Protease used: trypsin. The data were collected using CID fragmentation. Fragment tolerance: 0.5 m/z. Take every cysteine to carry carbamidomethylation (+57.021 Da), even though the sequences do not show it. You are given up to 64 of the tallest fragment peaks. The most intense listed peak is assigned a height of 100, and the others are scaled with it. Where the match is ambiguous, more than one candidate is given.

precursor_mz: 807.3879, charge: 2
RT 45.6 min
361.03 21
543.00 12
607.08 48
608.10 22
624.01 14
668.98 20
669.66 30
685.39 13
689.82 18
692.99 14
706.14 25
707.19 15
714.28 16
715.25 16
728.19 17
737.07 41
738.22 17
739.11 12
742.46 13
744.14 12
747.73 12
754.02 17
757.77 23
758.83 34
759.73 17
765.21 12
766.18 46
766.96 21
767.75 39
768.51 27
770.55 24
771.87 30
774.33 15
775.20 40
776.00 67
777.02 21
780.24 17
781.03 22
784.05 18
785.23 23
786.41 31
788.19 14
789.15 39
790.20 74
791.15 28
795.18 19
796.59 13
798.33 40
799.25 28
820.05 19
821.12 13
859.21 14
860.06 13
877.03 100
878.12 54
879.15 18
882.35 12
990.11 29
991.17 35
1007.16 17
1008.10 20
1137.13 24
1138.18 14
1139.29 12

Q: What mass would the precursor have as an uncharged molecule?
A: (m/z − 1.00728) × 2 = 1612.761 Da.

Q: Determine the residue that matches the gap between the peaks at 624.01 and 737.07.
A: Observed difference: 113.06. Matching residue: leucine or isoleucine (L/I). Residue mass: 113.08.

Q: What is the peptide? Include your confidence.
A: IYAEM[Oxidation]IGNVM[Oxidation]VDAR
Probability: 99%

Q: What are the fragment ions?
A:
361.03 y3 +DAR
607.08 y5 +M[Oxidation]V
706.14 y6 +V
820.05 y7 +N
877.03 y8 +G
668.98 y12++
624.01 b5
737.07 b6 +I
1007.16 b9 +GNV
776.00 b7-H2O
990.11 y9 or b9-NH3
1137.13 y10 or b10-NH3
798.33 prec-H2O++
608.10 y5 isotope
738.22 b6 isotope
777.02 b7-H2O isotope
821.12 y7 isotope
878.12 y8 isotope

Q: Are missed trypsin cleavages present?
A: Missed sites: 0.